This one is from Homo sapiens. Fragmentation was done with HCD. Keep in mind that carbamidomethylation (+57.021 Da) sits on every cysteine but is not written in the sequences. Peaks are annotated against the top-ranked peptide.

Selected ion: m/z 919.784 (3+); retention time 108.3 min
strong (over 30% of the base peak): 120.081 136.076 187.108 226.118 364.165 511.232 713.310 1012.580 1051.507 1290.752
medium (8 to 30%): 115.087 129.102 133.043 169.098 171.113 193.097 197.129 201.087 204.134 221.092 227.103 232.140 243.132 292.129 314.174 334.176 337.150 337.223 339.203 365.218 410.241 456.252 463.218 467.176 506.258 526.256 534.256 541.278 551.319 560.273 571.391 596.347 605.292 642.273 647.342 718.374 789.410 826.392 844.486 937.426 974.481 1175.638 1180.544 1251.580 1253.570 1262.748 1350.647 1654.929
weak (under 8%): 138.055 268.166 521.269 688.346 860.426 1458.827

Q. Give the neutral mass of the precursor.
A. The value is 2756.330 Da, the product of (m/z − 1.00728) and 3.

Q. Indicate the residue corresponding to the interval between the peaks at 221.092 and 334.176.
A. The gap is 113.084, which matches leucine or isoleucine (L/I), residue mass 113.084.

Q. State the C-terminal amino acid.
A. K = lysine.

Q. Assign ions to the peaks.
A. 204.134 -> y2 +GK | 364.165 -> y3 +C | 511.232 -> y4 +F | 642.273 -> y5 +M | 713.310 -> y6 +A | 826.392 -> y7 +I | 1051.507 -> y9 +PQ | 526.256 -> y9^2 | 1180.544 -> y10 +E | 1251.580 -> y11 +A | 1350.647 -> y12 +V | 221.092 -> b2 +GY | 334.176 -> b3 +I | 463.218 -> b4 +E | 534.256 -> b5 +A | 647.342 -> b6 +L | 718.374 -> b7 +A | 789.410 -> b8 +A | 974.481 -> b10 +NA | 129.102 -> y1-H2O | 187.108 -> y2-NH3 | 937.426 -> y8-NH3 | 193.097 -> a2 | 506.258 -> a5 | 171.113 -> internal-AV | 201.087 -> internal-EA | 226.118 -> internal-PQ | 227.103 -> internal-EP | 243.132 -> internal-IE | 339.203 -> internal-PQI | 410.241 -> internal-PQIA | 541.278 -> internal-PQIAM | 688.346 -> internal-PQIAMF | 120.081 -> immonium F | 133.043 -> immonium C(cam) | 136.076 -> immonium Y

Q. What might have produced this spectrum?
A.
- GYIEALAANAGTGFAVAEPQIAMFCGK [0.99]

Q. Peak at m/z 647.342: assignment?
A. The ion b6 gives the peak at m/z 647.342; it corresponds to the first 6 residues (GYIEAL), charge 1+.

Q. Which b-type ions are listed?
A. b2, b3, b4, b5, b6, b7, b8 and b10.

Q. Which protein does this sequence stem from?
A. Amyloid beta precursor like protein 2 (APLP2, Q06481), residues 32 to 58.

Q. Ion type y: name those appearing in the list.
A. y2, y3, y4, y5, y6, y7, y9, y10, y11 and y12.